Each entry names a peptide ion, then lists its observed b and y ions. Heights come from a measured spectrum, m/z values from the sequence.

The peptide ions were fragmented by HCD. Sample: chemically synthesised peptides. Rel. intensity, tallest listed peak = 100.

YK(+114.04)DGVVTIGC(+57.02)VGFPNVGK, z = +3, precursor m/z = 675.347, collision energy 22
136.074	2	immonium Y
147.113	12	y1
204.134	18	y2
303.203	2	y3
409.232	5	y8²⁺
439.224	10	b7²⁺
489.247	12	y9²⁺
495.766	6	b8²⁺
514.298	38	y5
517.758	7	y10²⁺
524.277	13	b9²⁺
604.292	12	b10²⁺
624.824	6	y12²⁺
653.827	5	b11²⁺
661.367	29	y6
674.358	3	y13²⁺
677.325	11	b5
682.337	3	b12²⁺
718.388	100	y7
755.872	3	b13²⁺
776.394	22	b6
817.457	32	y8
877.441	35	b7
910.954	9	b16²⁺
977.487	22	y9
990.525	15	b8
1034.509	49	y10
1047.547	10	b9
1147.593	5	y11
1207.578	8	b10

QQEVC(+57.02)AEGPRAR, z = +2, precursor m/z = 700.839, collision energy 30
175.119	45	y1
246.156	13	y2
257.124	17	b2
386.167	16	b3
458.725	4	y8²⁺
485.235	6	b4
508.259	66	y9²⁺
556.331	100	y5
572.780	18	y10²⁺
613.783	6	b11²⁺
636.809	8	y11²⁺
685.374	6	y6
756.411	7	y7
845.346	27	b7
916.442	24	y8
1015.510	16	y9
1144.553	18	y10
1226.558	21	b11

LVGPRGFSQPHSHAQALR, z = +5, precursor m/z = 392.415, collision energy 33
175.119	73	y1
213.160	13	b2
288.203	17	y2
307.167	2	y8³⁺
339.518	16	y9³⁺
348.201	13	y6²⁺
359.240	62	y3
391.717	34	y7²⁺
392.881	2	b11³⁺
460.246	62	y8²⁺
479.244	6	y13³⁺
487.299	57	y4
491.257	4	b14³⁺
508.773	57	y9²⁺
557.622	4	b16³⁺
558.336	60	y5
563.629	8	y15³⁺
582.636	41	y16³⁺
616.318	8	y11²⁺
695.395	58	y6
782.427	100	y7
919.486	13	y8
1016.538	3	y9

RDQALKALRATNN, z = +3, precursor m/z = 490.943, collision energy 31
133.061	40	y1
200.601	2	b3²⁺
236.119	5	b4²⁺
247.104	8	y2
272.135	18	b2
392.227	25	b7²⁺
400.194	22	b3
444.257	18	y8²⁺
448.769	2	b8²⁺
471.231	80	b4
500.799	2	y9²⁺
526.820	12	b9²⁺
562.338	5	b10²⁺
575.290	15	y5
584.315	100	b5
612.862	12	b11²⁺
669.884	85	b12²⁺
688.374	32	y6
712.410	15	b6
759.411	73	y7
887.506	25	y8

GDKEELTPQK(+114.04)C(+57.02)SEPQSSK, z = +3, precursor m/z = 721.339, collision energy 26
147.113	2	y1
234.145	3	y2
301.151	3	b3
321.177	5	y3
387.187	1	b7²⁺
430.193	5	b4
461.700	1	y8²⁺
546.288	20	y5
559.236	6	b5
582.769	12	y9²⁺
620.812	8	b10²⁺
646.799	3	y10²⁺
672.320	14	b6
675.331	4	y6
695.325	100	y11²⁺
700.827	4	b11²⁺
744.343	1	b12²⁺
745.849	29	y12²⁺
762.363	14	y7
773.368	37	b7
802.391	6	y13²⁺
808.865	8	b13²⁺
866.912	7	y14²⁺
921.420	2	b15²⁺
922.393	21	y8
931.433	9	y15²⁺
964.936	1	b16²⁺
995.481	2	y16²⁺
998.479	5	b9
1008.452	1	b17²⁺
1164.531	6	y9
1389.643	2	y11

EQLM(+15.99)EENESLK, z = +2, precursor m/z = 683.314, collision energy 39
147.113	67	y1
258.108	83	b2
260.197	48	y2
347.229	74	y3
371.193	14	b3
476.271	32	y4
590.314	52	y5
719.357	53	y6
848.400	100	y7
995.435	32	y8
1108.519	21	y9

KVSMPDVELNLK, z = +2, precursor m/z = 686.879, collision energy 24
147.113	10	y1
228.171	24	b2
260.197	8	y2
315.203	7	b3
374.240	7	y3
446.243	39	b4
464.261	7	y8²⁺
487.324	11	y4
500.263	1	b9²⁺
529.781	2	y9²⁺
543.296	2	b5
557.284	3	b10²⁺
613.826	4	b11²⁺
616.366	7	y5
622.831	3	y11²⁺
658.323	10	b6
715.435	13	y6
757.391	4	b7
830.462	4	y7
886.434	10	b8
927.515	100	y8
999.518	8	b9
1058.555	14	y9
1113.561	11	b10
1145.587	92	y10
1226.645	11	b11
1244.656	34	y11

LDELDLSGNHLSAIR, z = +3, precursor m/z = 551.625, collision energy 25
175.119	3	y1
229.118	42	b2
348.711	2	y6²⁺
358.161	27	b3
434.243	8	y8²⁺
446.272	8	y4
471.245	5	b4
477.759	30	y9²⁺
534.301	30	y10²⁺
559.356	5	y5
586.272	3	b5
591.815	83	y11²⁺
648.357	62	y12²⁺
696.415	3	y6
712.878	100	y13²⁺
770.392	97	y14²⁺
867.480	5	y8
954.512	9	y9
1067.596	1	y10
1182.623	3	y11

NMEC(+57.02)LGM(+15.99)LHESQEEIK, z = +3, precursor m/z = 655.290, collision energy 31
147.113	49	y1
246.091	53	b2
260.197	43	y2
375.133	28	b3
500.241	21	y8²⁺
658.811	73	y11²⁺
715.353	61	y12²⁺
733.373	27	y6
795.369	100	y13²⁺
859.890	86	y14²⁺
862.415	39	y7
925.410	51	y15²⁺
999.474	43	y8
1112.558	17	y9
1316.615	8	y11

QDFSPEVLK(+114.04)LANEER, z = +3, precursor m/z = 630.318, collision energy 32
175.119	15	y1
244.093	15	b2
304.162	16	y2
391.161	5	b3
433.204	7	y3
478.193	4	b4
487.257	12	y7²⁺
543.799	10	y8²⁺
547.247	38	y4
593.333	5	y9²⁺
618.284	96	y5
706.381	44	y11²⁺
731.368	100	y6
803.357	6	b7
916.441	8	b8
973.506	47	y7
1086.590	28	y8
1185.659	12	y9
1314.701	5	y10

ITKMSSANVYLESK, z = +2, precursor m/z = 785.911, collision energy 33
147.113	10	y1
215.139	19	b2
234.145	49	y2
343.234	10	b3
363.187	20	y3
474.274	31	b4
476.271	30	y4
548.279	4	b10²⁺
561.307	8	b5
639.335	46	y5
648.339	3	b6
678.845	67	y12²⁺
729.369	24	y13²⁺
738.403	10	y6
833.419	4	b8
852.446	13	y7
923.483	18	y8
932.487	9	b9
1010.515	34	y9
1095.550	6	b10
1097.547	100	y10
1208.634	4	b11
1228.588	86	y11
1337.677	3	b12
1356.683	17	y12
1457.730	4	y13

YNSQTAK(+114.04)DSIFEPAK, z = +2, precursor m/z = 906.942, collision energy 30
147.113	11	y1
218.150	8	y2
278.114	28	b2
315.203	100	y3
365.146	15	b3
444.245	16	y4
493.204	4	b4
591.314	22	y5
594.252	3	b5
660.843	3	y11²⁺
704.398	7	y6
768.389	15	y13²⁺
791.430	19	y7
825.410	4	y14²⁺
906.457	33	y8
907.427	77	b7
1022.454	3	b8
1148.595	25	y9
1219.632	25	y10
1222.570	4	b10
1320.679	27	y11
1498.681	4	b12
1535.770	5	y13

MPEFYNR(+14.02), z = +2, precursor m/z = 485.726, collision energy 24
189.135	2	y1
229.101	4	b2
303.178	3	y2
358.143	6	b3
420.206	100	y6²⁺
466.241	8	y3
505.212	1	b4
613.309	15	y4
742.352	18	y5
839.405	30	y6